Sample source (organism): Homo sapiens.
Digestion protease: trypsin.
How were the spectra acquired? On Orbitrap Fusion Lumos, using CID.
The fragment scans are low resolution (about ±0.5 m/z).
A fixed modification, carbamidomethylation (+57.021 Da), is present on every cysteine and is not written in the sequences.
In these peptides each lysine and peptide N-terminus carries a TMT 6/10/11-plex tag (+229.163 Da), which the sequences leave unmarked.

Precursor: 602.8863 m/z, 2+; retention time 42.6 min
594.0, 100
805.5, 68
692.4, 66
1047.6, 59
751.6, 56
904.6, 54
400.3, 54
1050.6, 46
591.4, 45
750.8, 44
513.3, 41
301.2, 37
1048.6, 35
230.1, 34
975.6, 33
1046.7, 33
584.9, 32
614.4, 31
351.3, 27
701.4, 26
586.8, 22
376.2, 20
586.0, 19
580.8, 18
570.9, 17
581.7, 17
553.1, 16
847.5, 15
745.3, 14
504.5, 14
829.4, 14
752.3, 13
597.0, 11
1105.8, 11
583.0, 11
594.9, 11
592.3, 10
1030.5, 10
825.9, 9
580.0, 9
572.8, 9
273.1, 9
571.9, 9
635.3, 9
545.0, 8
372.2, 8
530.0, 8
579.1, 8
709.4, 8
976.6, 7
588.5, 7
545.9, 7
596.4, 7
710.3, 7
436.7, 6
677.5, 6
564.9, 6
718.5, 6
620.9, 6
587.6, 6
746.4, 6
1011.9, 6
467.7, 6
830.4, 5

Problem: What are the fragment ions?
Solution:
m/z 376.2: y(1)
m/z 504.5: y(2)
m/z 591.4: y(3)
m/z 692.4: y(4)
m/z 805.5: y(5)
m/z 904.6: y(6)
m/z 301.2: b(1)
m/z 400.3: b(2)
m/z 513.3: b(3)
m/z 614.4: b(4)
m/z 701.4: b(5)
m/z 829.4: b(6)
m/z 596.4: b(4)-18
m/z 273.1: a(1)
m/z 372.2: a(2)
m/z 594.0: precursor-18^2
m/z 592.3: y(3) M+1
m/z 830.4: b(6) M+1

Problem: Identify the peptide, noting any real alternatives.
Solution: AVLTSQK - firm

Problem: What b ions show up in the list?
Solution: b1, b2, b3, b4, b5 and b6.

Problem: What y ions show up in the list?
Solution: y1, y2, y3, y4, y5 and y6.

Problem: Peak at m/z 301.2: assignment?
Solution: The ion b(1) gives the peak at m/z 301.2; it corresponds to the first residue (A), charge 1+.

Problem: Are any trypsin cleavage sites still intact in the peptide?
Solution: No, none.